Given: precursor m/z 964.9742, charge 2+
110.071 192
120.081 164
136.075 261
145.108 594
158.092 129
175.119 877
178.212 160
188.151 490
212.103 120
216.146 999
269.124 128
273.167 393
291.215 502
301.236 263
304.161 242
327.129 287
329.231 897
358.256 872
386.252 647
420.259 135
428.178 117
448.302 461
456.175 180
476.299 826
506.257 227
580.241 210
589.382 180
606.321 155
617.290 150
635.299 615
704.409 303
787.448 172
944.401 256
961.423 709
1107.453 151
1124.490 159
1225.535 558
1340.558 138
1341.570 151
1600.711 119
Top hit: [+144.1021]-AIFLDTYPNDETTER, 0.99
PTMs: an iTRAQ 4-plex tag on the N-terminus
Elemental formula: C82[13C]3H129N20[15N]O30
Calculated monoisotopic mass: 1927.9285 Da
Precursor error: +2.8 ppm
Cleavages seen: 11 of 14
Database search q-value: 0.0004
Precursor neutral mass: 1927.934 Da
Specificity: one end was not made by the enzyme
Order taken from the database: P8-D10
Assigned peaks: {"216.146": "b1", "329.231": "b2", "175.119": "y1", "476.299": "b3", "961.423": "y8", "635.299": "y5", "145.108": "intact tag", "1225.535": "y10", "188.151": "a1", "448.302": "a3", "704.409": "b5", "327.129": "int. PND", "301.236": "a2", "136.075": "Y immonium", "944.401": "y8-NH3", "304.161": "y2", "506.257": "y4", "589.382": "b4", "456.175": "int. PNDE", "787.448": "b6-H2O", "120.081": "F immonium", "1124.490": "y9", "1341.570": "y11 isotope", "1107.453": "y9-NH3", "617.290": "y5-H2O", "1340.558": "y11", "158.092": "y1-NH3", "212.103": "int. PN", "1600.711": "y13"}

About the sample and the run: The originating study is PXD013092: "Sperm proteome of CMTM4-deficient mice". Organism(s): Mus musculus. Conditions of this sample: material: sperm; itraq mix: Cmtm4 knockout and wild type. Digest: trypsin. The experiment used Q Exactive as its mass spectrometer.